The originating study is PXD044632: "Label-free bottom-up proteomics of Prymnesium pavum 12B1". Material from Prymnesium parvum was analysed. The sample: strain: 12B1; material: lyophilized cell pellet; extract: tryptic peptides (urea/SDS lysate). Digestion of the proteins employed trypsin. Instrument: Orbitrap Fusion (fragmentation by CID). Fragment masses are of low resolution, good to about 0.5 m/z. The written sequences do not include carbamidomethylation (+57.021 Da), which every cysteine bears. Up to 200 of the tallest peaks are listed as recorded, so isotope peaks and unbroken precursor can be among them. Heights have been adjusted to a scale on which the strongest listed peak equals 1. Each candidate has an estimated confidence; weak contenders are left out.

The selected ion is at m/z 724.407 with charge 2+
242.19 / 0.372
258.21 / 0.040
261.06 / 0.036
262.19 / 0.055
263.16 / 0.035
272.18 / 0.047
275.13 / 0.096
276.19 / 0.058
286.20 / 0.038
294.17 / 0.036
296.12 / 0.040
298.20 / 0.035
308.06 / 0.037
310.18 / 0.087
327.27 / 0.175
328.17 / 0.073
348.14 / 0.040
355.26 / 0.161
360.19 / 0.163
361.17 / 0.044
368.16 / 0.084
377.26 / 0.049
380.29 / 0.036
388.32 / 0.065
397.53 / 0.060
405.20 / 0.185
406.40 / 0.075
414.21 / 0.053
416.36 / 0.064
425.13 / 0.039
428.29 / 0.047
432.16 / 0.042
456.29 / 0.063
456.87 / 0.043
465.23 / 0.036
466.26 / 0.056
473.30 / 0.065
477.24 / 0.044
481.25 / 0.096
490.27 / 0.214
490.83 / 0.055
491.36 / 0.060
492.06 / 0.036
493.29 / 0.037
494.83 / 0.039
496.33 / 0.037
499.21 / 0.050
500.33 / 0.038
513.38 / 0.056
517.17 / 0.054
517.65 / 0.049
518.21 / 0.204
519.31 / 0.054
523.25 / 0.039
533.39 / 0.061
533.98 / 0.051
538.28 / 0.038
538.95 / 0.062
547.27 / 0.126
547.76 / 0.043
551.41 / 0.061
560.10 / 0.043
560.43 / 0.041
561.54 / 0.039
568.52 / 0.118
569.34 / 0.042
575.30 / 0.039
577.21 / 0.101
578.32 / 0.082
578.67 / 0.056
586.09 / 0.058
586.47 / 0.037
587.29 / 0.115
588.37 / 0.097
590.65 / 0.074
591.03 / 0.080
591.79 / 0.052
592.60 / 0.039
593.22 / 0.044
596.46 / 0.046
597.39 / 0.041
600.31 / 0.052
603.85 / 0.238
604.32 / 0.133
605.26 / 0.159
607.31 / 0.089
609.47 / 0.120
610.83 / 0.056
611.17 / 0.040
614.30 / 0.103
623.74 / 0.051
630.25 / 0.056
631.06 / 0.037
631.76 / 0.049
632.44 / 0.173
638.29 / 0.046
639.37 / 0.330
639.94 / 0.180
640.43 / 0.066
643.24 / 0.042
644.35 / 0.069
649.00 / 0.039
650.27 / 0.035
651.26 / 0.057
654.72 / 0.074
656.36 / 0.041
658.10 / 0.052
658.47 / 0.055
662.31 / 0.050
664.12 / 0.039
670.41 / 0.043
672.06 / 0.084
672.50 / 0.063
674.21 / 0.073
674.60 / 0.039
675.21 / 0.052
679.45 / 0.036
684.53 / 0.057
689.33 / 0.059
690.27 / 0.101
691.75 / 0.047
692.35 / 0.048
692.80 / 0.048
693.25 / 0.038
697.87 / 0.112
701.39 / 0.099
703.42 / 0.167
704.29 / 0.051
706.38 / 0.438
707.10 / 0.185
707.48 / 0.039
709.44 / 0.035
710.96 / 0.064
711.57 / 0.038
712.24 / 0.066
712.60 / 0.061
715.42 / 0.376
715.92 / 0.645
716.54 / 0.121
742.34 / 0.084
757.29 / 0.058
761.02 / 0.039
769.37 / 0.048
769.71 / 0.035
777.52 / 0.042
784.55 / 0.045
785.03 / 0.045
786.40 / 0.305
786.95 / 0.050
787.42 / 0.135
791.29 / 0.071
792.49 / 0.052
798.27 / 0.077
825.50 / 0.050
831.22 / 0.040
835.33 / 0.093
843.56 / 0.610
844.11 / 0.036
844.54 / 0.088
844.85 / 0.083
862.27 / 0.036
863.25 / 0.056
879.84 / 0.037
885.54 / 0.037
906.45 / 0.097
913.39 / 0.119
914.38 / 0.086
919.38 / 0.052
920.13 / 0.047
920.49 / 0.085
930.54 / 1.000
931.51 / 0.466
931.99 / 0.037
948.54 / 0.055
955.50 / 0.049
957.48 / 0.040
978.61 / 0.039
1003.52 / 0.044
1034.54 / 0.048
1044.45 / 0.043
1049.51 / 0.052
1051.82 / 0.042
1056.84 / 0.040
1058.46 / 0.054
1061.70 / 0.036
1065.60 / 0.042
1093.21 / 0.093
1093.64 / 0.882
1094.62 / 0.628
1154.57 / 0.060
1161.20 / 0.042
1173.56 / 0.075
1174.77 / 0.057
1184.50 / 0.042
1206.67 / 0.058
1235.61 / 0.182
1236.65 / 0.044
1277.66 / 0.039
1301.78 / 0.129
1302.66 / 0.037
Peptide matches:
- GLALYSGPTAELKK (prob. 99%)
Calculated mass: 1446.8082 Da | Matched intensity: 36% | Cleavages seen: 10 of 13 | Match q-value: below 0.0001 | Source protein: Rab GDP dissociation inhibitor (AB1Y20_003888, A0AB34J913) | Position in protein: 234-247
Marked peaks:
b3	242.19
y2-NH3	258.21
y2	275.13
a4	327.27
b4	355.26
y3	388.32
a5	490.27
b5	518.21
b5 isotope	519.31
y10++	547.27
b6-H2O	587.29
y5	588.37
y11++	603.85
b6	605.26
y12++	639.37
b7-H2O	644.35
b7	662.31
precursor-H2O++	715.42
y7	786.40
y8-H2O	825.50
y8	843.56
y9	930.54
y10	1093.64
y10 isotope	1094.62
b12	1173.56
y11	1206.67
b13	1301.78
b13 isotope	1302.66